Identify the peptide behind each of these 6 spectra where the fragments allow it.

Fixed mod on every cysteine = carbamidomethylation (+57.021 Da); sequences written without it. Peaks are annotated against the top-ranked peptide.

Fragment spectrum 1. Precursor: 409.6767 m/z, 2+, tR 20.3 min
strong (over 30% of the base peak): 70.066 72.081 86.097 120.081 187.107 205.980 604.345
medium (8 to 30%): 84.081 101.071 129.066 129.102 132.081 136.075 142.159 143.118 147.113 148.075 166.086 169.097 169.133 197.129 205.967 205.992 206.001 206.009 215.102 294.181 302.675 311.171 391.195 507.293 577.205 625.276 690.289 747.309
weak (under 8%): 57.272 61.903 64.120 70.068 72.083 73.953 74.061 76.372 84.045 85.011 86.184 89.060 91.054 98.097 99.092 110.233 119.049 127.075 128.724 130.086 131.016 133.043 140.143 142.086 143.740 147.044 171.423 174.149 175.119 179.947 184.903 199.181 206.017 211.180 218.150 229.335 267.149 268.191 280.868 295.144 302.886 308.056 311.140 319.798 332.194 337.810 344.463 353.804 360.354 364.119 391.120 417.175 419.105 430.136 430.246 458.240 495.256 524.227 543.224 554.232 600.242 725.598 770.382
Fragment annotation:
70.066,imm. P
84.081,imm. K-NH3
101.071,a(2)
129.066,b(2)
129.102,y(1)-H2O
130.086,y(1)-NH3
133.043,imm. C(cam)
147.113,y(1)
187.107,y(2)-NH3
690.289,y(6)
747.309,y(7)
Peptide matches:
#1 AGCDNPGK (0.85)
PTMs: only the fixed ones; Error: -0.0 ppm; Bonds covered: 3 of 7

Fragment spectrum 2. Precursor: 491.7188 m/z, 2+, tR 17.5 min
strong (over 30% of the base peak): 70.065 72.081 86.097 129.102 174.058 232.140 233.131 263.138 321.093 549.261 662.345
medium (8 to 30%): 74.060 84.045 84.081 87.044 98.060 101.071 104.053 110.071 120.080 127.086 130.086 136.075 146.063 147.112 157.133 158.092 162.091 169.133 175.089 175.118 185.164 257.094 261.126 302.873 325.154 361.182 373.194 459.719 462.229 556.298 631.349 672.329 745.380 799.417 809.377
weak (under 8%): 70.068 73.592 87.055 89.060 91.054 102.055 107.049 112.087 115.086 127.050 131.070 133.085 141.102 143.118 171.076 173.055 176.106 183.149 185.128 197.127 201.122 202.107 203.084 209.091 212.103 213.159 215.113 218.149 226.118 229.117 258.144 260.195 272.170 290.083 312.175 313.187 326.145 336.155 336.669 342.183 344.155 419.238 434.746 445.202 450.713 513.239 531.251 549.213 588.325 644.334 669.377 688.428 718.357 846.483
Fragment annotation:
74.060,imm. T
84.045,imm. E-H2O
86.097,imm. L/I
102.055,imm. E
104.053,imm. M
112.087,imm. R-NH3
146.063,a(1)
158.092,y(1)-NH3
174.058,b(1)
175.118,y(1)
201.122,int LS
215.113,y(2)-NH3
232.140,y(2)
233.131,int M[+15.9949]L-CO
257.094,b(2)-CH4SO
261.126,int M[+15.9949]L
321.093,b(2)
344.155,y(3)-NH3
361.182,y(3)
445.202,y(4)-NH3
459.719,parent-CH4SO(2+)
462.229,y(4)
531.251,y(5)-H2O
549.261,y(5)
644.334,y(6)-H2O
662.345,y(6)
745.380,y(7)-CH4SO
809.377,y(7)
Peptide matches:
#1 [+42.0106]-MM[+15.9949]LSTEGR (0.99)
PTMs: acetylation on the N-terminus and oxidation on M2; Error: -3.0 ppm; Bonds covered: 7 of 7; Source protein: Heterogeneous nuclear ribonucleoprotein H2 (Hnrnph2, P70333)
Likely co-fragmented peptide: LAQIHFPR, charge 2, m/z 491.28; its peaks: b(2) 185.128, y(2) 272.170, b(3) 313.187, y(3) 419.238, y(4) 556.298, y(5) 669.377

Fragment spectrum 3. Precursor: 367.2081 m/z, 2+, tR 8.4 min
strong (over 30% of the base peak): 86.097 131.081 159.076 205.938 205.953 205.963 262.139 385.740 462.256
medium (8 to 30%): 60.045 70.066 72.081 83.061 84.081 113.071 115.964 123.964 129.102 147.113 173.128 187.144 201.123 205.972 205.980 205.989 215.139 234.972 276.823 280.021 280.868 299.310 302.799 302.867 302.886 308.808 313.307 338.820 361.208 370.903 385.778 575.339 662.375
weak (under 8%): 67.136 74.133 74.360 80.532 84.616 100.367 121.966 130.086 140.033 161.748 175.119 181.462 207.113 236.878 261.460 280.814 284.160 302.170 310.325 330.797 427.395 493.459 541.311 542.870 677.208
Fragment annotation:
60.045,imm. S
72.081,imm. V
84.081,imm. K-NH3
86.097,imm. L/I
129.102,y(1)-H2O
130.086,y(1)-NH3
131.081,a(2)
147.113,y(1)
159.076,b(2)
262.139,y(2)
284.160,int SLT-H2O
302.170,int SLT
361.208,y(3)
462.256,y(4)
575.339,y(5)
662.375,y(6)
Peptide matches:
#1 ASLTVDK (0.99)
PTMs: none; Error: -0.2 ppm; Bonds covered: 6 of 6

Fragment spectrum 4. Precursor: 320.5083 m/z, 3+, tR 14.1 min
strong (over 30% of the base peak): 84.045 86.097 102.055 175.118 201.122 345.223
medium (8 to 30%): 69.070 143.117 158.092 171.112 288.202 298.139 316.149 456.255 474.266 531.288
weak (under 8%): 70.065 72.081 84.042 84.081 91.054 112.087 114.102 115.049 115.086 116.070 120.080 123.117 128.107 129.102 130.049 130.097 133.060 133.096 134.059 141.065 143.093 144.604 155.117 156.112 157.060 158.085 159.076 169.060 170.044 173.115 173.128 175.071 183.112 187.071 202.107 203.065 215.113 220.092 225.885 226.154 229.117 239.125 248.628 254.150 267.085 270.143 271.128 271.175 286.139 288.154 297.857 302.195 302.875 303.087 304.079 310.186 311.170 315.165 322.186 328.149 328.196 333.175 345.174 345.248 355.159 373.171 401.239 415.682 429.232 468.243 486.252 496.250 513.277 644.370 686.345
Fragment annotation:
84.045,imm. E-H2O
86.097,imm. L/I
102.055,imm. E
112.087,imm. R-NH3
143.117,int IG-CO
144.604,y(2)(2+)
158.092,y(1)-NH3
159.076,int GE-CO
169.060,int GE-H2O
171.112,int IG
173.115,y(3)(2+)
173.128,a(2)
175.071,int SD-CO
175.118,y(1)
183.112,b(2)-H2O
187.071,int GE
201.122,b(2)
203.065,int SD
229.117,int DI
271.175,y(2)-NH3
286.139,int DIG
288.154,a(3)
288.202,y(2)
298.139,b(3)-H2O
316.149,b(3)
328.196,y(3)-NH3
345.223,y(3)
373.171,int SDIG
401.239,a(4)
429.232,b(4)
456.255,y(4)-H2O
468.243,b(5)-H2O
474.266,y(4)
486.252,b(5)
513.277,y(5)-H2O
531.288,y(5)
644.370,y(6)
Peptide matches:
#1 LSDIGEGIR (0.99)
PTMs: none; Error: -5.5 ppm; Bonds covered: 7 of 8; Source protein: Lipoamide acyltransferase component of branched-chain alpha-keto acid dehydrogenase complex, mitochondrial (Dbt, P53395)

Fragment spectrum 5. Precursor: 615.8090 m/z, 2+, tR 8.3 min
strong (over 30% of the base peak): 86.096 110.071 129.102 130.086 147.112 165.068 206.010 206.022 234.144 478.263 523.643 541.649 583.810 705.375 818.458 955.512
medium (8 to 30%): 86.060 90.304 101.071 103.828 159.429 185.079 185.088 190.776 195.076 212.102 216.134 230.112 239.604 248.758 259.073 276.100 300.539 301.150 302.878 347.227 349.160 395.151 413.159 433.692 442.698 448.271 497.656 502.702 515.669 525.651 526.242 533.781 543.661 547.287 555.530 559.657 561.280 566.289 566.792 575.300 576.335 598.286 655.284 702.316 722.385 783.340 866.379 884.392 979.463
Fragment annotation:
86.096,imm. L/I
101.071,imm. Q
110.071,imm. H
129.102,y(1)-H2O
130.086,y(1)-NH3
147.112,y(1)
212.102,b(2)-CH4SO
216.134,y(2)-H2O
230.112,int QT
234.144,y(2)
259.073,b(2)-NH3
276.100,b(2)
347.227,y(3)
349.160,b(3)-CH4SO
395.151,b(3)-H2O
413.159,b(3)
433.692,b(7)-H2O(2+)
442.698,b(7)(2+)
448.271,y(4)
478.263,y(8)(2+)
526.242,b(4)
533.781,y(9)-NH3(2+)
576.335,y(5)
583.810,parent-CH4SO(2+)
655.284,b(5)
705.375,y(6)
783.340,b(6)
818.458,y(7)
866.379,b(7)-H2O
884.392,b(7)
955.512,y(8)
979.463,b(8)-H2O
Peptide matches:
#1 M[+15.9949]QHLEQTLSK (0.99)
PTMs: oxidation on M1; Error: -3.2 ppm; Bonds covered: 8 of 9

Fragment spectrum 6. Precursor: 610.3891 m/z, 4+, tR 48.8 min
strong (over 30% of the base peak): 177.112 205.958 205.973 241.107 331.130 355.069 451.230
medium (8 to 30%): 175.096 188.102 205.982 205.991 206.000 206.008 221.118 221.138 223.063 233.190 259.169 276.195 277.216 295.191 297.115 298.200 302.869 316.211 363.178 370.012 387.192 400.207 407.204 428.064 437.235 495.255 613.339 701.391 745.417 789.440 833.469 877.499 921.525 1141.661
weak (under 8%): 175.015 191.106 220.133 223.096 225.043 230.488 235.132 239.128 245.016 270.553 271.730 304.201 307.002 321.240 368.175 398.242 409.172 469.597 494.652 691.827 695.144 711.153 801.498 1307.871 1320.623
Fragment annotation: none made
Peptide matches: unidentified

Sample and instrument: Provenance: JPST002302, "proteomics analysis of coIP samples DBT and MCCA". The sample was taken from Mus musculus. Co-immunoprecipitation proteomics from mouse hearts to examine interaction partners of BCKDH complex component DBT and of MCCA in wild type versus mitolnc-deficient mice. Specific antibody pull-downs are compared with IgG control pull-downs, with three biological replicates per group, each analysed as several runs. enzyme=trypsin. Spectra were recorded on Q Exactive using HCD fragmentation.